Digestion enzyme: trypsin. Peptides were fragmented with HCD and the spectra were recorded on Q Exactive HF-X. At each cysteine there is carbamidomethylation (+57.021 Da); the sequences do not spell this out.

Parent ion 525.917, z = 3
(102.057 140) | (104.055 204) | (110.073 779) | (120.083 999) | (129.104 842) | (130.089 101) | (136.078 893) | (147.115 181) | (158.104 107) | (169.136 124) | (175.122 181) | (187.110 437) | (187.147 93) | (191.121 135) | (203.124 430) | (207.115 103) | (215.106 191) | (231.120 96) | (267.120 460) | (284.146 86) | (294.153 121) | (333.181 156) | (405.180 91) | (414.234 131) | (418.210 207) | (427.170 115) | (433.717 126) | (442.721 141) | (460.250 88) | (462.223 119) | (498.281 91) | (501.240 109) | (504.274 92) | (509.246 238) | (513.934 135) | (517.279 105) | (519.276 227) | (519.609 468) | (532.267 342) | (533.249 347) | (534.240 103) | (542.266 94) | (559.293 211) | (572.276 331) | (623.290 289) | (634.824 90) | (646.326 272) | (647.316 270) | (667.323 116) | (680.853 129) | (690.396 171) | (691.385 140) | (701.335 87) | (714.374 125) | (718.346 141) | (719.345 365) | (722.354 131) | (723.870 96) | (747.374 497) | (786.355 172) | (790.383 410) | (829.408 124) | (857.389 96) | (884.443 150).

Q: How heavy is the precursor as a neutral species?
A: The value is 1574.729 Da, the product of (m/z − 1.00728) and 3.

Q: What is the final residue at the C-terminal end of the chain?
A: Lysine (K)

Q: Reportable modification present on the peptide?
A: Yes, specifically oxidation on M12.

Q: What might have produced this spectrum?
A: KEQDAFAYNSQM(ox)K (confidence 0.99)

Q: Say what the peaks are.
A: 147.115 = y1, 294.153 = y2, 509.246 = y4, 623.290 = y5, 786.355 = y6, 857.389 = y7, 501.240 = b4, 572.276 = b5, 719.345 = b6, 790.383 = b7, 129.104 = y1-H2O, 130.089 = y1-NH3, 559.293 = y5-CH4SO, 722.354 = y6-CH4SO, 701.335 = b6-H2O, 405.180 = internal-DAFA, 102.057 = imm. E, 104.055 = imm. M, 120.083 = imm. F, 136.078 = imm. Y

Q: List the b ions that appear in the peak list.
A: b4, b5, b6 and b7.

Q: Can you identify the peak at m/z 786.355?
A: Ion: y6. m/z: 786.355. Corresponds to the last 6 residues (YNSQMK), charge 1+.